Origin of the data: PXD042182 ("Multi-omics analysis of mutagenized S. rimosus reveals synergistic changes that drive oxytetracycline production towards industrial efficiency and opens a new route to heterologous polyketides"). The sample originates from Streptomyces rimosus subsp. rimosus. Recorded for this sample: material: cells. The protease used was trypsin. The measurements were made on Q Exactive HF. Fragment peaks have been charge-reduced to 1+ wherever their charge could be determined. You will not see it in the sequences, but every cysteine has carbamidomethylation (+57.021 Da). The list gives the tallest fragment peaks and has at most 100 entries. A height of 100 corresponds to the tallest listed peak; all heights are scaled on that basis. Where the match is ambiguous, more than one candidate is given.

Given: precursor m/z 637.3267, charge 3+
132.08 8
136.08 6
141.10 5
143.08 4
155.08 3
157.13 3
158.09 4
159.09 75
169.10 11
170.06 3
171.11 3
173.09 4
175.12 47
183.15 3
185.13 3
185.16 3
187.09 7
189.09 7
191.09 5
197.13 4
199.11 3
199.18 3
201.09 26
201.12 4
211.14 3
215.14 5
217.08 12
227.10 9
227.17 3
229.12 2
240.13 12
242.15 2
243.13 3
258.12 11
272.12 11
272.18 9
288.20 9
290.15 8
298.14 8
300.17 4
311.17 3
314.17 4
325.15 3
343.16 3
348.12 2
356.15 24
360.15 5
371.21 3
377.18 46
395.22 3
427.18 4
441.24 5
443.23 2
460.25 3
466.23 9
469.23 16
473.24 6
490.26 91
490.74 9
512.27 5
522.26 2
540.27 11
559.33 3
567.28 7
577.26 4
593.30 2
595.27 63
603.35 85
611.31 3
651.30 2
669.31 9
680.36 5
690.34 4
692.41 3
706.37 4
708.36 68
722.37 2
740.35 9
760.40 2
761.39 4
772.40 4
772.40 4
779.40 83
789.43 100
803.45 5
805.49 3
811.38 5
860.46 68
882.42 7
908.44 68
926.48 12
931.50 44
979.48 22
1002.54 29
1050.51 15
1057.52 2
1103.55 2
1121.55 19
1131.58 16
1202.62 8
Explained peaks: a2 (141.10) | internal-AA (143.08) | internal-IA-CO (157.13) | y1-NH3 (158.09) | W immonium (159.09) | b2 (169.10) | internal-AE-CO (173.09) | y1 (175.12) | internal-IA (185.13) | internal-PE-CO (199.11) | internal-LL-CO (199.18) | internal-AE (201.09) | internal-LS (201.12) | internal-EI-CO (215.14) | internal-PE (227.10) | internal-LL (227.17) | b3 (240.13) | internal-EI (243.13) | internal-AW (258.12) | internal-AEA (272.12) | internal-WL-CO (272.18) | y2 (290.15) | internal-APE (298.14) | internal-WL (300.17) | internal-EIA (314.17) | internal-AEAA (343.16) | internal-PEE (356.15) | y3-NH3 (360.15) | internal-AWL (371.21) | y3 (377.18) | y6²⁺ (395.22) | internal-APEE (427.18) | b5 (466.23) | internal-PEEI (469.23) | y4-NH3 (473.24) | y4 (490.26) | internal-PEEIA (540.27) | a6 (567.28) | b6-H2O (577.26) | y11-NH3²⁺ (593.30) | b6 (595.27) | y5 (603.35) | internal-PEEIAE (669.31) | a7 (680.36) | b7-H2O (690.34) | b7 (708.36) | b8-H2O (761.39) | y6-NH3 (772.40) | b8 (779.40) | y6 (789.43) | y7 (860.46) | b9 (908.44) | y8 (931.50) | b10 (979.48) | y9 (1002.54) | b11 (1050.51) | b12 (1121.55) | y10 (1131.58) | y11 (1202.62)
Shortlist: {"PAAPEEIAEAAAWLLSDR": 0.99}
Modified residues: none
Molecular formula: C85H132N22O28
Theoretical neutral mass: 1908.9581 Da
Cleavages seen: 15 of 17
Protein's organism: Streptomyces rimosus
Precursor neutral mass: 1908.958 Da
Residues the ladder does not order: P1-A2, P4-E5